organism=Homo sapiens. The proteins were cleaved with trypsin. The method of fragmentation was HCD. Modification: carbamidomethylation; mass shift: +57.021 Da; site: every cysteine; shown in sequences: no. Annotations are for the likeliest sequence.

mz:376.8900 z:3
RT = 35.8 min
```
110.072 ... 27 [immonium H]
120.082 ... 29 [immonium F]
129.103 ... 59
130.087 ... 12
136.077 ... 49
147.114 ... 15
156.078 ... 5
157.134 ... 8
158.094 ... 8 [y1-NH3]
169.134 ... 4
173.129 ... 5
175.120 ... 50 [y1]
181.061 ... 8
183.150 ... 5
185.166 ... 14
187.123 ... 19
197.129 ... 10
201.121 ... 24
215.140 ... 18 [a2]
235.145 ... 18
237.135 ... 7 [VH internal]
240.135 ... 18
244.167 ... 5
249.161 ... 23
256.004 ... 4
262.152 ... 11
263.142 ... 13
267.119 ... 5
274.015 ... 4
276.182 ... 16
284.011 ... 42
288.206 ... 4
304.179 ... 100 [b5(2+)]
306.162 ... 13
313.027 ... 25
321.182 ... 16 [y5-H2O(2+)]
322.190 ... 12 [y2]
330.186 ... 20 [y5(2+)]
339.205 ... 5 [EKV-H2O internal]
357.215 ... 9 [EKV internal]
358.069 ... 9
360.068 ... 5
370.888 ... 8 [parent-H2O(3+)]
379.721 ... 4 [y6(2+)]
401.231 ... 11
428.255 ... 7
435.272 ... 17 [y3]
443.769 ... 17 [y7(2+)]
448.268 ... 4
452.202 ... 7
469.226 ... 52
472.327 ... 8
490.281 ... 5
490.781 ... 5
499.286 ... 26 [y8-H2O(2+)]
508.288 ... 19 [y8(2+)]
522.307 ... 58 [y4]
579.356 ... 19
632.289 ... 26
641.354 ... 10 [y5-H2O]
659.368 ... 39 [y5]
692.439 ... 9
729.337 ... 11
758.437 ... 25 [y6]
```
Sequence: LEKVHSLFR (high, 90%)
Calculated mass: 1127.6451 Da | Error: +2.7 ppm | Residues the ladder does not order: none